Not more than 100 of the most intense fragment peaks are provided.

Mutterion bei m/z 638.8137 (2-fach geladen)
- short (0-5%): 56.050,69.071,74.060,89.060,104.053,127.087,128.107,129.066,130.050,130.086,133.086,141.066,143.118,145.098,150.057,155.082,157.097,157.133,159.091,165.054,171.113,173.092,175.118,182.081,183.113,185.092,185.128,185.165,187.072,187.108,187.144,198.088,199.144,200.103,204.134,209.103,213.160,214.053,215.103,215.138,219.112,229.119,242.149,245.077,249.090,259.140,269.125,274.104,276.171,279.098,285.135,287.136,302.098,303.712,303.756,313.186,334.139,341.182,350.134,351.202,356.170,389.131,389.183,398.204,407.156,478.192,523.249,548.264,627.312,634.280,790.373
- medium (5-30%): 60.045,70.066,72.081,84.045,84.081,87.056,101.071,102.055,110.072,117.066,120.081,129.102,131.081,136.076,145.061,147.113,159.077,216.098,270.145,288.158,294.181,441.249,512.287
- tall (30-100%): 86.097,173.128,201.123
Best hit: SLSAGAYDAFFK
Confidence: high, 99%
Mods: none | Molecular formula: C60H85N13O18 | Error: -0.6 ppm | From protein: Glutamyl-tRNA(Gln) amidotransferase subunit A (gatA, A0ABM9MRG3) | Taxon: Fructobacillus tropaeoli | Observed mass: 1275.613 Da | Termini: one end was not made by the enzyme | Residues whose order the peaks leave open: S1-L2, A4-A6
Ion assignments: 147.113 -> y(1), 294.181 -> y(2), 441.249 -> y(3), 512.287 -> y(4), 627.312 -> y(5), 790.373 -> y(6), 201.123 -> b(2), 288.158 -> b(3), 129.102 -> y(1)-H2O, 130.086 -> y(1)-NH3, 276.171 -> y(2)-H2O, 183.113 -> b(2)-H2O, 270.145 -> b(3)-H2O, 341.182 -> b(4)-H2O, 398.204 -> b(5)-H2O, 60.045 -> a(1), 173.128 -> a(2), 101.071 -> AG-CO internal, 129.066 -> AG internal, 131.081 -> SA-CO internal, 141.066 -> SA-H2O internal, 159.077 -> SA internal, 187.072 -> DA internal, 198.088 -> SAG-H2O internal, 200.103 -> AGA internal, 216.098 -> SAG internal, 219.112 -> AF internal, 279.098 -> YD internal, 287.136 -> SAGA internal, 334.139 -> DAF internal, 350.134 -> AYD internal, 407.156 -> GAYD internal, 84.081 -> K-NH3 immonium, 86.097 -> L/I immonium, 120.081 -> F immonium, 136.076 -> Y immonium

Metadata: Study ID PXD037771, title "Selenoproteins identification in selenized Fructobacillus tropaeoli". The sample comes from Fructobacillus tropaeoli. Sample details: strain: CRL 2034; material: cell-free extract; medium: MRSf; time: 24 h growth; extract: size-exclusion chromatography selenium peak fraction, trypsin digest. Proteolysis was carried out with trypsin. Instrument: Q Exactive HF; fragmentation: HCD.